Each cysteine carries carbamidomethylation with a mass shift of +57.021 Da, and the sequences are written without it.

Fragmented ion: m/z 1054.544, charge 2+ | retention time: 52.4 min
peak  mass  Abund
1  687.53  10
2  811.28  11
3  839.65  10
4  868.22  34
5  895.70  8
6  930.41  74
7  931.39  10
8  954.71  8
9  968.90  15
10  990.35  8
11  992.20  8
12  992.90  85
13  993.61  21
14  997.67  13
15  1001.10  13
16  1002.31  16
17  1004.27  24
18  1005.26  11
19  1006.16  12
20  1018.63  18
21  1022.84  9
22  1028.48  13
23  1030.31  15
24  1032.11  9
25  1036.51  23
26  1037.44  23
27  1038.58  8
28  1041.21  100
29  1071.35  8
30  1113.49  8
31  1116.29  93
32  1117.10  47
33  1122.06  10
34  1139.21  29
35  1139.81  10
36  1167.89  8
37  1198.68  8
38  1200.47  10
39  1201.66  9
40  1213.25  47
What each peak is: b(8) 1071.35 | y(9) or b(9)-H2O 1200.47
Best hit: LLEFYQNYFEIQYPLK (low, 60%); else another sequence or form (low, 40%)
Measured neutral mass: 2107.073 Da

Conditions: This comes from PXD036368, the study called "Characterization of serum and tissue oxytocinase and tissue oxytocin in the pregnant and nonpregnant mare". Biological source: Equus caballus. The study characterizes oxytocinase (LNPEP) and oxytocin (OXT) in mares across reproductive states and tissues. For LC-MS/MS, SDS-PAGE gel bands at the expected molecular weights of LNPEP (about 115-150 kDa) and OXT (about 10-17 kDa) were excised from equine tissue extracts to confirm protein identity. Peptides were generated by digestion with trypsin. Spectrometer: Orbitrap Fusion. MS2 resolution: low (0.5 m/z tolerance).